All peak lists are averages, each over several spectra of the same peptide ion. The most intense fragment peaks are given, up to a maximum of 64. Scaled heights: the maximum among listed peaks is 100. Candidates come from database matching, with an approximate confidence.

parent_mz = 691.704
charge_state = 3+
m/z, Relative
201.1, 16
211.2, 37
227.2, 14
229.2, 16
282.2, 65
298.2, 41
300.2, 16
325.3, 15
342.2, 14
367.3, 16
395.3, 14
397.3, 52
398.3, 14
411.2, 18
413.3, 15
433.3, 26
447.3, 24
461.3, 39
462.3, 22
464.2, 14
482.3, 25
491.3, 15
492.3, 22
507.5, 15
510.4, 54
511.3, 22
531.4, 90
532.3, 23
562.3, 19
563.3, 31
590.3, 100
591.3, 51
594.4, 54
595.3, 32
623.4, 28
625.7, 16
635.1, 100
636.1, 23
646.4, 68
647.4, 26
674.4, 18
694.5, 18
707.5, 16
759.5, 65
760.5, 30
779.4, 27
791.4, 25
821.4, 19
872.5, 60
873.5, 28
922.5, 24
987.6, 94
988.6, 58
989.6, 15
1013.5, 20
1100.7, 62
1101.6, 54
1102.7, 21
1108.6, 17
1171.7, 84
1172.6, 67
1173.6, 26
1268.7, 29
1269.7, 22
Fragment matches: y4 at 447.3; y5 at 594.4; y6 at 707.5; y7 at 821.4; y8 at 922.5; y10 at 1108.6; b3 at 282.2; b4 at 395.3; b7 at 694.5; y2-NH3 at 229.2; a4 at 367.3
Candidates, best first: {"LAPLAEVLASGETNLFNSAR": 0.90}
Theoretical neutral mass: 2072.0902 Da; Matched intensity: 13%; Bond coverage: 9 of 19; Species: Escherichia coli

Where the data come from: Sample organism: Escherichia coli. The fragments were produced by HCD. MS2 resolution: low (0.5 m/z tolerance).